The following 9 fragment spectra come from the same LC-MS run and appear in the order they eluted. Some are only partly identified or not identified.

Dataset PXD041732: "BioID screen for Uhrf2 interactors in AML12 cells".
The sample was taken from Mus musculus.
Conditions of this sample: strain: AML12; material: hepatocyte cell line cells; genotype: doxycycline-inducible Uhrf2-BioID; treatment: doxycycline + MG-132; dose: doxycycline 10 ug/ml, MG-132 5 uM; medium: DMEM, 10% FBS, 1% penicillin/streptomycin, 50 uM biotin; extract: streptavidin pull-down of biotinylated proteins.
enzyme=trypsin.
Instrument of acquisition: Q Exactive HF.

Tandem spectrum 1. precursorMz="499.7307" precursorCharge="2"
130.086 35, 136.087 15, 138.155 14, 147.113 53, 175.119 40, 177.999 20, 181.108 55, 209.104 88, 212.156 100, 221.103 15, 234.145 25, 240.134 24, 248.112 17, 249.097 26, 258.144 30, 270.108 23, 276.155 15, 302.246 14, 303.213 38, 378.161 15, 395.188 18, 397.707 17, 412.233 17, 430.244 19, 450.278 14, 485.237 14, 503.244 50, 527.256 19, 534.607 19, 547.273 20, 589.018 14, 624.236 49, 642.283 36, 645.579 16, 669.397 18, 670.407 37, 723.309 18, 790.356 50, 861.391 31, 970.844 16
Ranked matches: {"HAGADGDVEK": "almost certain, 99%"}
Mass error: +0.4 ppm
Share of listed intensity explained: 40%
Taxon: Mus musculus
Neutral mass: 997.447 Da
Residues the ladder does not order: G3-D5, G6-D7
Labelled peaks: {"209.104": "b2", "181.108": "a2", "147.113": "y1", "790.356": "y8", "624.236": "b7", "130.086": "y1-NH3", "861.391": "y9", "258.144": "y2-H2O", "547.273": "y5", "723.309": "b8", "248.112": "b3-H2O", "276.155": "y2"}

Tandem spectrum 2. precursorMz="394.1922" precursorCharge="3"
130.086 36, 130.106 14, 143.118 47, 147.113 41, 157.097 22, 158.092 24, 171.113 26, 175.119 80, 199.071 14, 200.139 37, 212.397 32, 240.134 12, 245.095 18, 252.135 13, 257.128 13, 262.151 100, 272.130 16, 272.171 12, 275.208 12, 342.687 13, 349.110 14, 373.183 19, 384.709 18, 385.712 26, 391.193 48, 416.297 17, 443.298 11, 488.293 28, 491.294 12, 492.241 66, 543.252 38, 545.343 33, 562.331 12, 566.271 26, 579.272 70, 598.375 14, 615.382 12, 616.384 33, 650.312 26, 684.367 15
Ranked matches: {"AKM[+15.9949]PSASTESR": "almost certain, 98%"}
Mass error: -0.5 ppm
Share of listed intensity explained: 45%
Taxon: Mus musculus
Neutral mass: 1179.555 Da
Residues the ladder does not order: A1-K2, M3-S5
Labelled peaks: {"262.151": "y2", "175.119": "y1", "579.272": "y5", "492.241": "y4", "391.193": "y3", "200.139": "b2", "650.312": "y6", "158.092": "y1-NH3", "373.183": "y3-H2O", "245.095": "internal M[+15.9949]P", "257.128": "b5-H2O 2+"}

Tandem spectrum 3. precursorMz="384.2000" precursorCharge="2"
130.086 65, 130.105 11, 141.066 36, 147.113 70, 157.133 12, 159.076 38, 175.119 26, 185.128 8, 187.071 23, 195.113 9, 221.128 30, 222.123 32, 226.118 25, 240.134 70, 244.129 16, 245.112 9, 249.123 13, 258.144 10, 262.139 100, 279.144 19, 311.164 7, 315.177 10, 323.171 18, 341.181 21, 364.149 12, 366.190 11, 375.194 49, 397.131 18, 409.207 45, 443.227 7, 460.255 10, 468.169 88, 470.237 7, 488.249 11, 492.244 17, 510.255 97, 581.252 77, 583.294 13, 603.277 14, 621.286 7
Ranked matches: not identified
Neutral mass: 766.385 Da

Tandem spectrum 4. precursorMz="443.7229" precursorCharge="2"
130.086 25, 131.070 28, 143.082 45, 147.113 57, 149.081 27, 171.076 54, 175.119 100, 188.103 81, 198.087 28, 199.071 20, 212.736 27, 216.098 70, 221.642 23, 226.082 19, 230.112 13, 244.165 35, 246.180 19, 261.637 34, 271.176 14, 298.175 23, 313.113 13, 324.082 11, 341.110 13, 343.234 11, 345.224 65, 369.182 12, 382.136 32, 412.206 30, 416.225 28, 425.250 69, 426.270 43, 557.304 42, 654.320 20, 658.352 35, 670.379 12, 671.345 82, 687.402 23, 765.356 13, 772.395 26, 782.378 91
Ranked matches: {"NTNDPGLR": "almost certain, 99%"}
Mass error: +0.9 ppm
Share of listed intensity explained: 46%
Taxon: Mus musculus
Neutral mass: 885.431 Da
Residues the ladder does not order: G6-L7
Labelled peaks: {"175.119": "y1", "671.345": "y6", "188.103": "a2", "216.098": "b2", "425.250": "y4-NH3", "345.224": "y3", "557.304": "y5", "198.087": "b2-H2O", "772.395": "y7", "221.642": "y4 2+", "199.071": "b2-NH3", "654.320": "y6-NH3", "271.176": "y2-NH3", "313.113": "b3-NH3"}

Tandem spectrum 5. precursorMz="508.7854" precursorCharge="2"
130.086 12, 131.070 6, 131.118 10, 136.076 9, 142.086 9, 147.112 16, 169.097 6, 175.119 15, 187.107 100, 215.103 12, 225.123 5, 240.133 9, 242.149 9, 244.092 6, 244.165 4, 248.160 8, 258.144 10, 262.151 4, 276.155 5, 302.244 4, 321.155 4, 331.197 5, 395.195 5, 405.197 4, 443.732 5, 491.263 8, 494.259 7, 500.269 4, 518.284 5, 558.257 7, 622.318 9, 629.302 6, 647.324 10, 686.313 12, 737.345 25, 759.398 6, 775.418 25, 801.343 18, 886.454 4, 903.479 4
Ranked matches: {"LQKELEEK": "almost certain, 99%"}
Mass error: +1.2 ppm
Share of listed intensity explained: 28%
Neutral mass: 1015.556 Da
Residues the ladder does not order: none
Labelled peaks: {"775.418": "y6", "147.112": "y1", "130.086": "y1-NH3", "647.324": "y5", "258.144": "y2-H2O", "242.149": "b2", "518.284": "y4", "276.155": "y2", "225.123": "b2-NH3", "443.732": "y7-NH3 2+", "903.479": "y7", "886.454": "y7-NH3", "500.269": "parent-NH3 2+", "405.197": "y3"}
Apparently also in the isolation window: DVDGAYM[+15.9949]TK (2+), giving b2 215.103, y2 248.160, y3 395.195, y4 558.257, y6 686.313, y7 801.343

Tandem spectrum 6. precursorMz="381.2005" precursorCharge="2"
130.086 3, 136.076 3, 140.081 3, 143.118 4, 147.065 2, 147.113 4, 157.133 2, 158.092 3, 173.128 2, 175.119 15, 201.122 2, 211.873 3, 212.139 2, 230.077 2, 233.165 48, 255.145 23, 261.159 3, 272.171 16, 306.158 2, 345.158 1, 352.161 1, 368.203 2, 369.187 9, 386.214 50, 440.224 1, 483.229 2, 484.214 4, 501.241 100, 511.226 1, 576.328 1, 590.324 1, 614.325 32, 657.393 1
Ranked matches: no reliable match
Neutral mass: 760.386 Da

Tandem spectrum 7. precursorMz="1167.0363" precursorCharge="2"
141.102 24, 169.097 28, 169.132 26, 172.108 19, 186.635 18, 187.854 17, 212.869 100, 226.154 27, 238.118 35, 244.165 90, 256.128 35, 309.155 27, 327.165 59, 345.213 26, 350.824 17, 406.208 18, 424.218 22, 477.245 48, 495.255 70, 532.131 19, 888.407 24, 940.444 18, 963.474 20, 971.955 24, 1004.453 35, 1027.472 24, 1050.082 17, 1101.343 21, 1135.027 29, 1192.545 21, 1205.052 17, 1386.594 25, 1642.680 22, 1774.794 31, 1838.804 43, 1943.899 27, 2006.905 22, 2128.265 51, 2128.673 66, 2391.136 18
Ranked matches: {"APGTPAPVQEENDSTAFM[+15.9949]ETPK": "highly likely, 90%"}
Mass error: +2.2 ppm
Share of listed intensity explained: 55%
Taxon: Mus musculus
Neutral mass: 2332.058 Da
Residues the ladder does not order: A1-P2, G3-T4, P7-V8, Q9-D13, T15-E19, P21-K22
Labelled peaks: {"244.165": "y2", "495.255": "b6", "327.165": "b4", "477.245": "b6-H2O", "1838.804": "y16", "256.128": "internal PGT", "238.118": "internal PGT-H2O", "1135.027": "parent-CH4SO 2+", "169.097": "b2", "309.155": "b4-H2O", "226.154": "y2-H2O", "345.213": "y3", "1027.472": "y9", "141.102": "a2", "424.218": "b5", "2006.905": "y18", "1642.680": "y14", "1192.545": "y11-CH4SO", "963.474": "y9-CH4SO", "406.208": "b5-H2O", "940.444": "y8"}

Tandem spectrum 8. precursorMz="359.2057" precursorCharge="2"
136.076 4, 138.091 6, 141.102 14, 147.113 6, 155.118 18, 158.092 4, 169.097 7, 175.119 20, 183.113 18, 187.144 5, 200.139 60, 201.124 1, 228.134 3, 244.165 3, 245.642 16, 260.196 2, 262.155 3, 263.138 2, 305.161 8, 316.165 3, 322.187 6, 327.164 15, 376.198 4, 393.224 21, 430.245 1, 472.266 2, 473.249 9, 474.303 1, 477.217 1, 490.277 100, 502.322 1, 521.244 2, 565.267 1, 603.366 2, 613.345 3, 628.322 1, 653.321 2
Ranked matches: no peptide assigned
Neutral mass: 716.397 Da

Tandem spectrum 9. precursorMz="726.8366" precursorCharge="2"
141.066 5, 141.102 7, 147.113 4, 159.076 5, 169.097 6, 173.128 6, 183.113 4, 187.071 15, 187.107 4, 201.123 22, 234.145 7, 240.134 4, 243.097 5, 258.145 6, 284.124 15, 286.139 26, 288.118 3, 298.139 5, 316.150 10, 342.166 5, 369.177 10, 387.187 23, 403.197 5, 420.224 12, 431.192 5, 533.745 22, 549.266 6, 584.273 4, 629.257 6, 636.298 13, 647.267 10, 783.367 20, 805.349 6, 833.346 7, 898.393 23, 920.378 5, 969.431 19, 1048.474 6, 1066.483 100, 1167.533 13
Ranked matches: unidentified
Neutral mass: 1451.659 Da